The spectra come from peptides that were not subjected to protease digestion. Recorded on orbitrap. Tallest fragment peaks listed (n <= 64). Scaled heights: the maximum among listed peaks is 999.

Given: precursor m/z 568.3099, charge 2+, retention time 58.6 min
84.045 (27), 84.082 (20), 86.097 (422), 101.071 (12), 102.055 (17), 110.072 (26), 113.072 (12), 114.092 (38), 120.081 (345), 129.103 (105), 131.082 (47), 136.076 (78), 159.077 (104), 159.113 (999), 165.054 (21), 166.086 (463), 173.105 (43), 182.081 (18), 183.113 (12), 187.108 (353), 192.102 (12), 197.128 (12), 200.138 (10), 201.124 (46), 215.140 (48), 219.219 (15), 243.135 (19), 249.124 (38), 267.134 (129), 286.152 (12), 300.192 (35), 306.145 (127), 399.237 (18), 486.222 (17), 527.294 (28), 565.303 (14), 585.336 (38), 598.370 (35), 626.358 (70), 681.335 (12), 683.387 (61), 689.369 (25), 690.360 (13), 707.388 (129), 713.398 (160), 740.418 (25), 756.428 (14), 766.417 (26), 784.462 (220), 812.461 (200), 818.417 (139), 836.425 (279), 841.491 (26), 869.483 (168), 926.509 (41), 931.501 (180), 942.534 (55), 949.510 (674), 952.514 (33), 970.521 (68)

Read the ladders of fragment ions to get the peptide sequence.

A neutral mass of 1134.605 Da follows from the precursor at m/z 568.3099 with charge 2+.

Start at 19.018 (water plus a proton) and follow the y series from the C-terminus:
y1 166.086: +147.068 = F
y2 267.134: +101.048 = T
y? 707.388: +440.254 = a stretch of undetermined residues
y? 836.425: +129.037 = E
y? 949.510: +113.085 = L/I
The whole peptide (MH+) lies 186.10 above the last y ion, matching a mass that would fit S + V

Beginning at a proton (1.007), read the b ions from the N-terminus:
b2 187.108: +186.101 = a mass that would fit S + V
b3 300.192: +113.084 = L/I
b5 585.336: +285.144 = a mass that would fit E + R, or V + W
b6 713.398: +128.062 = Q
b7 812.461: +99.063 = V
b8 869.483: +57.022 = G
Remainder from the last b ion to MH+ minus water: 248.12 = a mass that would fit F + T

From b 585.336, y 707.388 and the neutral mass: 156.10 = R

What the steps support is [gap 186.101]LERQVGTF; they leave the rest open. L = Leu or Ile.

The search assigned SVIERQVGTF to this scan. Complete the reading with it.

Gap 186.101 -> SV (186.100)
Whole peptide: calculated 1134.603 Da, measured 1134.605.

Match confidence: 0.99
What each peak is: 84.045 Imm-E-H2O; 86.097 Imm-L/I; 101.071 Imm-Q; 102.055 Imm-E; 120.081 Imm-F; 131.082 internal GT-CO; 159.077 internal GT; 159.113 a2; 166.086 y1; 187.108 b2; 215.140 internal IE-CO; 243.135 internal IE; 249.124 y2-H2O; 267.134 y2; 286.152 internal ER; 300.192 b3; 306.145 y3-H2O; 399.237 internal IER; 527.294 internal IERQ; 585.336 b5; 689.369 y6-H2O; 690.360 y6-NH3; 707.388 y6; 713.398 b6; 812.461 b7; 818.417 y7-H2O; 836.425 y7; 841.491 a8; 869.483 b8; 931.501 y8-H2O; 949.510 y8; 952.514 b9-H2O